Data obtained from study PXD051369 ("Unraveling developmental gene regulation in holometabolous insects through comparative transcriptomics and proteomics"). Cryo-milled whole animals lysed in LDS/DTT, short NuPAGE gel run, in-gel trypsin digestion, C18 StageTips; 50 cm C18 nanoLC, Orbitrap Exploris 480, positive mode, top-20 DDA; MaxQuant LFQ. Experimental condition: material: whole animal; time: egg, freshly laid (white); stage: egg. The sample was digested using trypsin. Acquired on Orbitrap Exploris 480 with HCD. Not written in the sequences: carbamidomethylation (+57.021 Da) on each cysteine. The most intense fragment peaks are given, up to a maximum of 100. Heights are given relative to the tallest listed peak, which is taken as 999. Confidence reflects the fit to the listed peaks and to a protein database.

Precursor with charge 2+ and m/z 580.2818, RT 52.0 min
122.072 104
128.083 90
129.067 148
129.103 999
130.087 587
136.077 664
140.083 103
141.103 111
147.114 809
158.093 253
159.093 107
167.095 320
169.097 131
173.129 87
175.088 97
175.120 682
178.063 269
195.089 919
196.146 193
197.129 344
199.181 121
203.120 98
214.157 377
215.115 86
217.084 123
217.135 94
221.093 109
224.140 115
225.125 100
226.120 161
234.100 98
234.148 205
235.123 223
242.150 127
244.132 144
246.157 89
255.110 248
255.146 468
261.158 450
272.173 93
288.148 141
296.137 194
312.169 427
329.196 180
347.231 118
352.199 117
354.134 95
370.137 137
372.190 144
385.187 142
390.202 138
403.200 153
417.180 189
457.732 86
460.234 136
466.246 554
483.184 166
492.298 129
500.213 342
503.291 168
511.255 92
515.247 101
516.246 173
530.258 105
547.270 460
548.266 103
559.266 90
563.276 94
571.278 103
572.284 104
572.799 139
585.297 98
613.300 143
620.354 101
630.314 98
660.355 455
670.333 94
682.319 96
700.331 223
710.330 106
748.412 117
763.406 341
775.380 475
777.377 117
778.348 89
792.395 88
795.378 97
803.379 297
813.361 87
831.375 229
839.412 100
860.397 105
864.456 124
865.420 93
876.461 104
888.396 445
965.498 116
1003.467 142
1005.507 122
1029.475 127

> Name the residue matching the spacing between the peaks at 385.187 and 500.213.
The residue matching the gap of 115.026 is aspartate (D), residue mass 115.027.

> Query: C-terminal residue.
The residue is arginine (R).

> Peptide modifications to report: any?
Yes, namely acetylation on the N-terminus.

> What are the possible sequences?
#1 (ac)-ADRDLSMGPR | 0.99

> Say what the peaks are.
158.093 → y1-NH3
175.120 → y1
255.146 → y2-NH3
272.173 → y2
312.169 → y3-NH3
329.196 → y3
385.187 → b3
457.732 → y8-NH3²⁺
460.234 → y4
466.246 → y8²⁺
483.184 → b4-NH3
500.213 → b4
515.247 → y9-NH3²⁺
547.270 → y5
571.278 → p-H2O²⁺
613.300 → b5
660.355 → y6
682.319 → b6-H2O
700.331 → b6
775.380 → y7
803.379 → a7
813.361 → b7-H2O
831.375 → b7
860.397 → a8
888.396 → b8
1029.475 → y9-NH3

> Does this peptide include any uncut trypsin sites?
1, located after R3.

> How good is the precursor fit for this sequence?
theoretical_mz=580.2799; error=+3.4 ppm.

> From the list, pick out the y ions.
y1, y2, y3, y4, y5, y6, y7 and y8.

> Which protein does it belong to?
Density-regulated protein (101745156, A0A8R1WLG0), residues 2 to 11.